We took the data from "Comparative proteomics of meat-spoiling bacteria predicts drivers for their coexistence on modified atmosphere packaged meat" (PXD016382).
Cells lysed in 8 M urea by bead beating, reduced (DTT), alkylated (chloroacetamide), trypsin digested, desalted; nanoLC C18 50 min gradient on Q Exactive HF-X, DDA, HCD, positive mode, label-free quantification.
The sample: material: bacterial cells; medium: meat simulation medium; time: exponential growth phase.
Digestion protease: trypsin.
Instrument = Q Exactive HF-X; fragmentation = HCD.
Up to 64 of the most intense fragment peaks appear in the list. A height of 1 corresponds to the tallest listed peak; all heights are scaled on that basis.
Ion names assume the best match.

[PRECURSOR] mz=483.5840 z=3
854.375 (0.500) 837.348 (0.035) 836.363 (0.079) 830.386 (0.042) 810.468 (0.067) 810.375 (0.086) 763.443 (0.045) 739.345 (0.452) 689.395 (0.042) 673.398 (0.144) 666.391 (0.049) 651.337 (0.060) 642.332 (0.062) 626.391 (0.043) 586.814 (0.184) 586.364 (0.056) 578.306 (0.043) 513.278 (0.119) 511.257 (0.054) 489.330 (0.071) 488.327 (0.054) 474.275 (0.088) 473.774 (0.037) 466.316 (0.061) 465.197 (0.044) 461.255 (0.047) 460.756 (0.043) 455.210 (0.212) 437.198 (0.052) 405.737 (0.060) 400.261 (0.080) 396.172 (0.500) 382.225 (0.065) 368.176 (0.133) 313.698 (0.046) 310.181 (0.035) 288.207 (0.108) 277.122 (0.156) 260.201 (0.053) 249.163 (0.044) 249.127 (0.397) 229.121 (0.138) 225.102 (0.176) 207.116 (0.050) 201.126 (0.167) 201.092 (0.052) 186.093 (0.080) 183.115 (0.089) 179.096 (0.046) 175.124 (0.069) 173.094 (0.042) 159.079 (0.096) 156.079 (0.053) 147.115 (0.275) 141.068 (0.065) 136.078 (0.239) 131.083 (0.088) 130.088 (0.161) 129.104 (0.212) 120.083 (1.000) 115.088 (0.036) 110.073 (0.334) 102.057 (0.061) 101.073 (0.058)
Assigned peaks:
- 147.115: y1 +K
- 400.261: y4 +GPV
- 586.364: y6 +SV
- 673.398: y7 +S
- 405.737: y8^2+ +H
- 513.278: y10^2+ +SQ
- 586.814: y11^2+ +F
- 651.337: y12^2+ +E
- 277.122: b2 +FE
- 129.104: y1-H2O
- 130.088: y1-NH3
- 460.756: y9-H2O^2+
- 578.306: y11-NH3^2+
- 642.332: y12-H2O^2+
- 249.127: a2
- 101.073: Q immonium
- 102.057: E immonium
- 110.073: H immonium
- 120.083: F immonium
- 461.255: y9-H2O^2+ iso1
Rank 1: FEFSQHSSVGPVK
Chance of being right: 99%
Next best: none found
Precursor error: +14.2 ppm
Intensity explained: 44%
Neutral mass: 1447.730 Da
Order taken from the database: S4-Q5, S8-V9, G10-V12